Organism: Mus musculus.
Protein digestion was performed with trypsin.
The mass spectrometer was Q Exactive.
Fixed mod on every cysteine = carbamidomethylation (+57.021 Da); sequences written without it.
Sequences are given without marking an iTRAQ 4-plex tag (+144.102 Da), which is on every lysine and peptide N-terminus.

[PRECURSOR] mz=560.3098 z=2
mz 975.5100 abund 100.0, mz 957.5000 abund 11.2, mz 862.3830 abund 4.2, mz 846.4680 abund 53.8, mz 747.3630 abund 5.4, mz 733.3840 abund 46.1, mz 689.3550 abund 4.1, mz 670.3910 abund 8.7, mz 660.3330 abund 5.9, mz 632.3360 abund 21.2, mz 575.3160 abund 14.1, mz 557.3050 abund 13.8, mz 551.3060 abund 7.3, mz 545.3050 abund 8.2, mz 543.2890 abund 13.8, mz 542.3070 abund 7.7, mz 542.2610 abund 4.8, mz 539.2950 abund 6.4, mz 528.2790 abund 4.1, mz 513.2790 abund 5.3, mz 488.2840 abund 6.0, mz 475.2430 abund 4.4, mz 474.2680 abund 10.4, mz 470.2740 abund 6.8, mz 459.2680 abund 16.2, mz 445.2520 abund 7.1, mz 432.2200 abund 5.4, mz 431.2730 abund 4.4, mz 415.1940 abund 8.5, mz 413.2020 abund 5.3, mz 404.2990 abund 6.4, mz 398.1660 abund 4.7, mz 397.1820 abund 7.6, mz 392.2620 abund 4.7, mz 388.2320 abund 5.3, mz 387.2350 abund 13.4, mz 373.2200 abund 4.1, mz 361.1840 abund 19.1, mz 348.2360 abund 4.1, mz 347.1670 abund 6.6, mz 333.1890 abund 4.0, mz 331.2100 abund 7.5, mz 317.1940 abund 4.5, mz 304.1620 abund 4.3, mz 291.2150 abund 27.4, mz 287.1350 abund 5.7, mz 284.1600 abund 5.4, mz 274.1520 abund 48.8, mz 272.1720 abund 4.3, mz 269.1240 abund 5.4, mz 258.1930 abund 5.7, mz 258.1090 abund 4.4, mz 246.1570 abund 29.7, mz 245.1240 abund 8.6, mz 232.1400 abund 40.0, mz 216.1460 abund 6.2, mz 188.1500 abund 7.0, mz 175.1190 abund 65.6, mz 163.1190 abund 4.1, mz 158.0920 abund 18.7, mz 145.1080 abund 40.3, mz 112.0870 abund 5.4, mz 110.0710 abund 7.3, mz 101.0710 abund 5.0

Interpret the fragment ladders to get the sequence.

The precursor appears at m/z 560.3098 with charge 2+; its neutral mass is 1118.605 Da.

The y-ion series, read from the C-terminus, with a start of 19.018 (water plus a proton):
y1 175.1190: +156.1012 = R
y2 304.1620: +129.0430 = E
y3 432.2200: +128.0580 = Q
y4 545.3050: +113.0850 = L/I
y5 632.3360: +87.0310 = S
y6 733.3840: +101.0480 = T
y7 846.4680: +113.0840 = L/I
Step from the last y ion to MH+: 273.14 = E with the terminal +144.10

b series, read from the N-terminus, beginning at a proton (1.007):
b1 274.1520: +273.1447 = E with the terminal +144.10
b2 387.2350: +113.0830 = L/I
b3 488.2840: +101.0490 = T
b4 575.3160: +87.0320 = S

EITSLQER is the matched peptide, and its calculated mass is 1118.605 Da. The steps do not tell L from I, so the letters chosen there are not shown by the ladders.

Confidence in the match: 99%
Fragment matches: imm. Q = 101.0710, imm. R-NH3 = 112.0870, whole tag = 145.1080, y1-NH3 = 158.0920, y1 = 175.1190, a1 = 246.1570, int QE = 258.1090, b1 = 274.1520, y2-NH3 = 287.1350, y2 = 304.1620, b2 = 387.2350, y3-NH3 = 415.1940, y3 = 432.2200, b3-H2O = 470.2740, b3 = 488.2840, y4-NH3 = 528.2790, y4 = 545.3050, prec-H2O^2+ = 551.3060, b4-H2O = 557.3050, b4 = 575.3160, y5 = 632.3360, b5-H2O = 670.3910, y6 = 733.3840, y7 = 846.4680